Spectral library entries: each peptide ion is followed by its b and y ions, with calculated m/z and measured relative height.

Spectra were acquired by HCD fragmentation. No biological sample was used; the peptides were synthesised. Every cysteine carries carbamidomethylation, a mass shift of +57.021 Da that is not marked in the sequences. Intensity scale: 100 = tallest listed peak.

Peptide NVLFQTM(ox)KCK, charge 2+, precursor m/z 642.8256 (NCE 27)
(214.119, 100) = b2
(536.270, 99) = y8++
(958.448, 72) = y7
(1071.533, 64) = y8
(327.203, 53) = b3
(811.380, 29) = y6
(683.321, 22) = y5
(479.728, 17) = y7++
(585.804, 16) = y9++
(307.143, 14) = y2
(474.271, 8) = b4
(582.274, 8) = y4
(147.113, 7) = y1
(435.238, 7) = y3
(1138.538, 4) = b9
(406.194, 3) = y6++
(703.377, 2) = b6
(978.508, 2) = b8
(850.413, 1) = b7

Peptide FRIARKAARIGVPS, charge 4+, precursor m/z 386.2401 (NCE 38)
(414.263, 100) = b11+++
(357.561, 44) = b9+++
(203.103, 31) = y2
(620.891, 25) = b11++
(322.703, 13) = b5++
(527.828, 10) = y10++
(106.050, 8) = y1
(395.256, 6) = b10+++
(352.221, 6) = y10+++
(447.286, 6) = b12+++
(304.177, 6) = b2
(386.751, 5) = b6++
(488.298, 4) = b4
(457.788, 4) = b8++
(535.838, 3) = b9++
(592.380, 2) = b10++
(644.399, 2) = b5
(417.261, 2) = b3
(422.269, 1) = b7++

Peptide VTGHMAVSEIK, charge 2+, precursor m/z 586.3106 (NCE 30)
(147.113, 100) = y1
(260.197, 61) = y2
(536.776, 21) = y10++
(646.377, 14) = y6
(201.123, 14) = b2
(971.498, 14) = y9
(457.742, 14) = y8++
(777.417, 12) = y7
(1025.508, 7) = b10
(597.281, 6) = b6
(395.204, 5) = b4
(526.244, 4) = b5
(476.271, 4) = y4
(258.145, 3) = b3

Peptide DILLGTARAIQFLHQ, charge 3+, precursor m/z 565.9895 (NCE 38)
(229.118, 100) = b2
(284.135, 99) = y2
(621.341, 32) = y11++
(342.202, 30) = b3
(147.076, 28) = y1
(677.883, 19) = y12++
(734.425, 15) = y13++
(397.219, 10) = y3
(544.288, 5) = y4
(592.830, 3) = y10++
(672.346, 2) = y5
(856.468, 2) = y7
(1241.675, 2) = y11
(785.430, 1) = y6
(455.286, 1) = b4